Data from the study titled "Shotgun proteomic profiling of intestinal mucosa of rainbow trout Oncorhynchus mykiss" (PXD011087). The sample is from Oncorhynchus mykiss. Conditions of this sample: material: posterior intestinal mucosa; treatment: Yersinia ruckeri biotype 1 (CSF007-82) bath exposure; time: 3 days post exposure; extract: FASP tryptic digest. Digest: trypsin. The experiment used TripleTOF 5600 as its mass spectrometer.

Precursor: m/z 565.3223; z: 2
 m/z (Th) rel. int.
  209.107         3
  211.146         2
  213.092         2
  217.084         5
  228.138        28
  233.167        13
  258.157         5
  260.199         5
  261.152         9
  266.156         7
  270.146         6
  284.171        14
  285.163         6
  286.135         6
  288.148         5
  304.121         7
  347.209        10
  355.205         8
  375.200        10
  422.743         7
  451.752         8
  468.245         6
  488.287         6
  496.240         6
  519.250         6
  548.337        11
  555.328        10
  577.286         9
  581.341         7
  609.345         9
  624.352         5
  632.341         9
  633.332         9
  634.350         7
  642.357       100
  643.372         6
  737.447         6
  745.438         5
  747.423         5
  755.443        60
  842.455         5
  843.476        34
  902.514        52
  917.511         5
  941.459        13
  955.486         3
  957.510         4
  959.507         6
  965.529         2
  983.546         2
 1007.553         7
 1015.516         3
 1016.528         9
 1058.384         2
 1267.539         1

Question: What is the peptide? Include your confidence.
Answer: {"GGLFLSTVAHK": "99%"}

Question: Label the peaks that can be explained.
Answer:
642.357 → y6
755.443 → y7
902.514 → y8
228.138 → b3
284.171 → y2
347.209 → a4
375.200 → b4
555.328 → y5
451.752 → y8(2+)
355.205 → y3
488.287 → b5
624.352 → y6-H2O
965.529 → b10-H2O
983.546 → b10